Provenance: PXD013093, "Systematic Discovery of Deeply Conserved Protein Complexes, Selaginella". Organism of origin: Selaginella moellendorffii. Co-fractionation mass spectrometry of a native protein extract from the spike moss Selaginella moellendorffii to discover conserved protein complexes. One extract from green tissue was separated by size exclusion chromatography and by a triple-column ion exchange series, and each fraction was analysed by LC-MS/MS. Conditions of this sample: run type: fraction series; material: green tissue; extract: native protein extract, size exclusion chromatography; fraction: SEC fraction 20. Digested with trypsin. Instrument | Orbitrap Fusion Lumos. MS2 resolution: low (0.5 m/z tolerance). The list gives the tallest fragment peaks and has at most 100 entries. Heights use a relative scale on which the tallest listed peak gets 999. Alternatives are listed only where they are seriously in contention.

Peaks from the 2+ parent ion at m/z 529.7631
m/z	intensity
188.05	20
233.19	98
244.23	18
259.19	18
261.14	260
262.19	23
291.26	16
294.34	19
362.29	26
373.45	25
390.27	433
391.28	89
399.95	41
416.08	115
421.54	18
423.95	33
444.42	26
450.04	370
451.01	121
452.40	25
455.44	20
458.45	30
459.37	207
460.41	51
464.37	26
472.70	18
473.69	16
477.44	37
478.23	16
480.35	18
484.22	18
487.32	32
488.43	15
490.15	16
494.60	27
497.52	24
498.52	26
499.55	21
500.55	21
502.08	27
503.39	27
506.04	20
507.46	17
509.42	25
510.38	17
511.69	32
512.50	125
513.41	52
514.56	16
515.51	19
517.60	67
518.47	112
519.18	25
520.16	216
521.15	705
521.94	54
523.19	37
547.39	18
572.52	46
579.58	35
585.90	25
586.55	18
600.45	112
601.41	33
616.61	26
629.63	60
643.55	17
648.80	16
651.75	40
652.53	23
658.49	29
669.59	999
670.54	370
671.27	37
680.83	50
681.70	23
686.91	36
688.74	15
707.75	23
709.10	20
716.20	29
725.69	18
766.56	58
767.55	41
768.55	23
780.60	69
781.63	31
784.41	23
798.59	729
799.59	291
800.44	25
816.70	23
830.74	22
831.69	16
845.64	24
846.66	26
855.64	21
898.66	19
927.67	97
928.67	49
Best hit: MEEPLPASGK
Estimated confidence: secure, 99%
Modified residues: none; Calculated monoisotopic mass: 1057.5114 Da; Precursor error: +0.2 ppm; Cleavages seen: 6 of 9; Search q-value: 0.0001
Peak identities:
m/z 572.52: y6+
m/z 669.59: y7+ +P
m/z 798.59: y8+ +E
m/z 927.67: y9+ +E
m/z 261.14: b2+ +ME
m/z 390.27: b3+ +E
m/z 487.32: b4+ +P
m/z 600.45: b5+ +L
m/z 855.64: b8+ +PAS
m/z 780.60: y8-H2O+
m/z 233.19: a2+
m/z 459.37: y5+ or a4+
m/z 521.15: parent-H2O++
m/z 391.28: b3+ isotope
m/z 601.41: b5+ isotope
m/z 670.54: y7+ isotope
m/z 799.59: y8+ isotope
m/z 928.67: y9+ isotope